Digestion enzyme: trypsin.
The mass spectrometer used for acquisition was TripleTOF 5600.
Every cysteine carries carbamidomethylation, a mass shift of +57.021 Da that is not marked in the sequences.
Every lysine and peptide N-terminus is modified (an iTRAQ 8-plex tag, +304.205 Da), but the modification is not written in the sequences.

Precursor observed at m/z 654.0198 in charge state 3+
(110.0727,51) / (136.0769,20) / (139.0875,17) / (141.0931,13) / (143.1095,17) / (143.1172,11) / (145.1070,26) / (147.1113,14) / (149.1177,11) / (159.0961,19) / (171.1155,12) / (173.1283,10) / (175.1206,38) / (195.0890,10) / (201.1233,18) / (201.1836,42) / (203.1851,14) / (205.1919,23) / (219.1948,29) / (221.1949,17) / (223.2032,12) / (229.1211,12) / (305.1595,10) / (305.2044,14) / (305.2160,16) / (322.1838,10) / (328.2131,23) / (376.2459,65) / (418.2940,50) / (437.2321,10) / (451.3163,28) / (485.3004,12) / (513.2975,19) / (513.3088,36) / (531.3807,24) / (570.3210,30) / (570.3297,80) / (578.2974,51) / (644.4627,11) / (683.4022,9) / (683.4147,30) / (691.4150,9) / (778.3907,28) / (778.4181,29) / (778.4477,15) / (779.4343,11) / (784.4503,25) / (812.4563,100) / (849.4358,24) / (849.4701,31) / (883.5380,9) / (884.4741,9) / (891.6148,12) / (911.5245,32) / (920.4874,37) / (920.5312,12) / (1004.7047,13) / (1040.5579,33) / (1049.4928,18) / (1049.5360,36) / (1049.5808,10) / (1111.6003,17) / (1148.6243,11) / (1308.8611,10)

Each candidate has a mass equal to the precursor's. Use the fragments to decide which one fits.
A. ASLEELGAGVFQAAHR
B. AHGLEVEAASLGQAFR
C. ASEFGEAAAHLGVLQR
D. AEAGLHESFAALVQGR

The answer is AHGLEVEAASLGQAFR, option B.

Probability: 99%
Ions assigned:
y1	175.12
y2	322.18
y5	578.30
y7	778.42
y8	849.47
y9	920.49
y10	1049.54
y11	1148.62
b1	376.25
b2	513.31
b3	570.33
b4	683.41
b5	812.46
b6	911.52
b7	1040.56
b8	1111.60
y2-NH3	305.16
b15-H2O²⁺	884.47
int SL-CO	173.13
int HG	195.09
int SL	201.12
H immonium	110.07